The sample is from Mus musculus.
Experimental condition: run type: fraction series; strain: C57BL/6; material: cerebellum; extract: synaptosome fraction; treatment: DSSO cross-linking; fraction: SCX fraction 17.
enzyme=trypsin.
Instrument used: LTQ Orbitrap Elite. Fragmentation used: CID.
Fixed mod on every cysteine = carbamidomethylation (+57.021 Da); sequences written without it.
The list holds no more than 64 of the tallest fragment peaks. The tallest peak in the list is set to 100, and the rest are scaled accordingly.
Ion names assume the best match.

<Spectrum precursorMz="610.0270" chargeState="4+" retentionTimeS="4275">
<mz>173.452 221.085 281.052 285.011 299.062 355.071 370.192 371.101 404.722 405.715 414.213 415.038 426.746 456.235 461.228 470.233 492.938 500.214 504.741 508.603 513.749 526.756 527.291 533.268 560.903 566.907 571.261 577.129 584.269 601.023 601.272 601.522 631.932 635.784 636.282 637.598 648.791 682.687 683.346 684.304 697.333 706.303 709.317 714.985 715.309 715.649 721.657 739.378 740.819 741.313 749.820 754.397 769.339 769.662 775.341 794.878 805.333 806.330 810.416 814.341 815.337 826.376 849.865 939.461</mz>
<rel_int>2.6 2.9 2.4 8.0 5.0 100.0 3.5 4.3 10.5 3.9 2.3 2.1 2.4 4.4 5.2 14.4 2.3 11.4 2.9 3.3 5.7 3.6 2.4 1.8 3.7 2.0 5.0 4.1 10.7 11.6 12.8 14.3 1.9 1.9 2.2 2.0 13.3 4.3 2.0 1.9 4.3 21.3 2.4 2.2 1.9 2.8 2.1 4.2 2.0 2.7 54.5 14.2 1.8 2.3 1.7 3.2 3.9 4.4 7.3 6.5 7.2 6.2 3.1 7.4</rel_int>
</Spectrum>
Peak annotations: 533.268 [y4] | 404.722 [y6^2] | 526.756 [y8^2] | 584.269 [y9^2] | 648.791 [y10^2] | 706.303 [y11^2] | 749.820 [y12^2] | 500.214 [y12^3] | 814.341 [y13^2] | 849.865 [y14^2] | 566.907 [y14^3] | 637.598 [y16^3] | 775.341 [y19^3] | 414.213 [b3] | 527.291 [b4] | 739.378 [b6] | 370.192 [b6^2] | 810.416 [b7] | 405.715 [b7^2] | 939.461 [b8] | 470.233 [b8^2] | 513.749 [b9^2] | 571.261 [b10^2] | 635.784 [b11^2] | 815.337 [b14^2] | 740.819 [y12-18^2] | 741.313 [y12-17^2] | 805.333 [y13-18^2] | 461.228 [b8-18^2] | 504.741 [b9-18^2] | 806.330 [b14-18^2] | 636.282 [b11^2 M+1]
Top candidate: IYHLPDAESDEDEDFKEQTR
Posterior probability: 0.99
Explained intensity: 49% | Organism: Mus musculus | Measured neutral mass: 2436.079 Da | Order taken from the database: Y2-H3, P5-D6, E13-D14, F15-K16, E17-R20